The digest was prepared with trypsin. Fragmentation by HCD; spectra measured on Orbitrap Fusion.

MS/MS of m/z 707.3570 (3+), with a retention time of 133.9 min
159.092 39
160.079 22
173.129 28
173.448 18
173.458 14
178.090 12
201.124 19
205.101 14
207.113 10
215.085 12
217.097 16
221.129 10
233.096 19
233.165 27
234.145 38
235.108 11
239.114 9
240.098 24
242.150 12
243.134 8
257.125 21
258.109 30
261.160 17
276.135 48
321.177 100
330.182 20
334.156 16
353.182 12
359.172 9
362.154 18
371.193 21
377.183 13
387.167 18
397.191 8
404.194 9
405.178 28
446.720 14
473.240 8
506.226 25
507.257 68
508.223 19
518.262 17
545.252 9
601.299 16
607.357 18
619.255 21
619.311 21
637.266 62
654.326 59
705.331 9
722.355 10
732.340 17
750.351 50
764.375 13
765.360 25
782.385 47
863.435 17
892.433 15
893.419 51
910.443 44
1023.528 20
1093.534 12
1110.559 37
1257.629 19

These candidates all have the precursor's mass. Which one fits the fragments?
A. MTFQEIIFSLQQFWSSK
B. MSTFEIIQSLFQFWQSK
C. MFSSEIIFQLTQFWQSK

A

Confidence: confident, 99%
What each peak is: y2 at 234.145 | y3 at 321.177 | y4 at 507.257 | y5 at 654.326 | y6 at 782.385 | y7 at 910.443 | y8 at 1023.528 | y9 at 1110.559 | y10 at 1257.629 | b2 at 233.096 | b4 at 508.223 | b5 at 637.266 | b6 at 750.351 | b7 at 863.435 | y6-18 at 764.375 | y6-17 at 765.360 | y7-18 at 892.433 | y7-17 at 893.419 | y7-18^2+ at 446.720 | y9-17 at 1093.534 | b2-18 at 215.085 | b3-18 at 362.154 | b5-18 at 619.255 | b6-18 at 732.340 | a2 at 205.101 | a6 at 722.355 | int SL-28 at 173.129 | int SL at 201.124 | int FS-28 at 207.113 | int FS-18 at 217.097 | int IF-28 at 233.165 | int FS at 235.108 | int QE-18 at 240.098 | int LQ at 242.150 | int EI at 243.134 | int QQ at 257.125 | int QE at 258.109 | int IF at 261.160 | int FQ at 276.135 | int FW at 334.156 | int QEI-18 at 353.182 | int TFQ-18 at 359.172 | int QEI at 371.193 | int TFQ at 377.183 | int FQE-18 at 387.167 | int QQF at 404.194 | int FQE at 405.178 | int TFQE at 506.226 | int FQEI at 518.262 | imm W at 159.092